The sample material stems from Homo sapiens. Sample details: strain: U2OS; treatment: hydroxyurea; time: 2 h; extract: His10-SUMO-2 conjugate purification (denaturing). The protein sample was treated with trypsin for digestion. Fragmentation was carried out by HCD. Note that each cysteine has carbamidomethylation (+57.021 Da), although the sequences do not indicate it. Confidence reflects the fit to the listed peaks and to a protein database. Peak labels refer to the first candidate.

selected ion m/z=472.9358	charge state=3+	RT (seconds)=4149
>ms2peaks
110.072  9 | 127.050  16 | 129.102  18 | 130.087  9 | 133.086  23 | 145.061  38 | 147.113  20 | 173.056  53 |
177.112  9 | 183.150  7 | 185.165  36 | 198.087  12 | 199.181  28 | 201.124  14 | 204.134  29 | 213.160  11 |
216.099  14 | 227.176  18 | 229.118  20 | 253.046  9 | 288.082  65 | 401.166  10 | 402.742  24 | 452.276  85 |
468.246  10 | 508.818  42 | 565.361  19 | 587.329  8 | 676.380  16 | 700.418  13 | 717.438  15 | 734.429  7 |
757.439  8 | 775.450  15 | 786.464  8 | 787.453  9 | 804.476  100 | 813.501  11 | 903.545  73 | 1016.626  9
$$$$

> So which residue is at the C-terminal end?
K (lysine).

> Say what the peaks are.
804.48 y7 | 452.28 y8(2+) | 903.55 y8 | 288.08 b3 | 173.06 b2 | 508.82 y9(2+) | 145.06 a2 | 185.17 internal IV-28 | 204.13 y2 | 199.18 internal LI-28 | 402.74 y7(2+) | 229.12 internal DL | 147.11 y1 | 565.36 y10(2+) | 129.10 y1-18 | 227.18 internal LI | 717.44 y6 | 201.12 internal DL-28 | 700.42 y6-17 | 213.16 internal IV | 401.17 b4 | 787.45 y7-17 | 1016.63 y9 | 130.09 y1-17 | 786.46 y7-18

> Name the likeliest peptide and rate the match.
DGDLIVSMRILGK
Reliability: near certain

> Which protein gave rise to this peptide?
Histone-lysine N-methyltransferase SETDB1 (SETDB1, Q15047), residues 195 to 207.